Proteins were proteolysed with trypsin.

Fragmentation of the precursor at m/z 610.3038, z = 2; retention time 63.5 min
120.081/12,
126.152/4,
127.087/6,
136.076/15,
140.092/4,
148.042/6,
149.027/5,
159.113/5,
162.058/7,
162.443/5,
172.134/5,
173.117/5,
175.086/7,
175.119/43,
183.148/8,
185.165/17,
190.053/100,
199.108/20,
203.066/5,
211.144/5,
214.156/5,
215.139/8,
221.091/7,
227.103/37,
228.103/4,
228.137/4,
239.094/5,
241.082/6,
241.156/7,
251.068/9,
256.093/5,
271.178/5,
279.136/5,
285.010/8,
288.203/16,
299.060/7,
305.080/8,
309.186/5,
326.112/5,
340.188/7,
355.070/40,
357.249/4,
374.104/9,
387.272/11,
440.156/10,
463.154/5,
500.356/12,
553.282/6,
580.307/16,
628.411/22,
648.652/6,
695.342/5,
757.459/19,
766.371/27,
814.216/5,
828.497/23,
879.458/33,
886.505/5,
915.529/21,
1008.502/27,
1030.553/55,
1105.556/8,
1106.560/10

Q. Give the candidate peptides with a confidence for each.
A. {"(ac)-M(ox)DSAEQIVLR": "confident, 99%"}

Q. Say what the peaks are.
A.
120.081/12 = ?,
126.152/4 = ?,
127.087/6 = ?,
136.076/15 = ?,
140.092/4 = ?,
148.042/6 = ?,
149.027/5 = ?,
159.113/5 = ?,
162.058/7 = a1,
162.443/5 = ?,
172.134/5 = ?,
173.117/5 = ?,
175.086/7 = ?,
175.119/43 = y1,
183.148/8 = ?,
185.165/17 = ?,
190.053/100 = b1,
199.108/20 = ?,
203.066/5 = int(DS),
211.144/5 = ?,
214.156/5 = ?,
215.139/8 = ?,
221.091/7 = ?,
227.103/37 = ?,
228.103/4 = ?,
228.137/4 = ?,
239.094/5 = ?,
241.082/6 = b2-CH4SO,
241.156/7 = ?,
251.068/9 = ?,
256.093/5 = ?,
271.178/5 = y2-NH3,
279.136/5 = ?,
285.010/8 = ?,
288.203/16 = y2,
299.060/7 = ?,
305.080/8 = b2,
309.186/5 = ?,
326.112/5 = ?,
340.188/7 = ?,
355.070/40 = ?,
357.249/4 = ?,
374.104/9 = b3-H2O,
387.272/11 = y3,
440.156/10 = ?,
463.154/5 = b4,
500.356/12 = y4,
553.282/6 = ?,
580.307/16 = ?,
628.411/22 = y5,
648.652/6 = ?,
695.342/5 = ?,
757.459/19 = y6,
766.371/27 = ?,
814.216/5 = ?,
828.497/23 = y7,
879.458/33 = ?,
886.505/5 = ?,
915.529/21 = y8,
1008.502/27 = ?,
1030.553/55 = y9,
1105.556/8 = ?,
1106.560/10 = ?
Likely co-fragmented peptide: IPEIADELYR/2 at m/z 609.82, with 211.144 = b2, 340.188 = b3, 580.307 = y4, 766.371 = y6, 879.458 = y7, 1008.502 = y8, 1105.556 = y9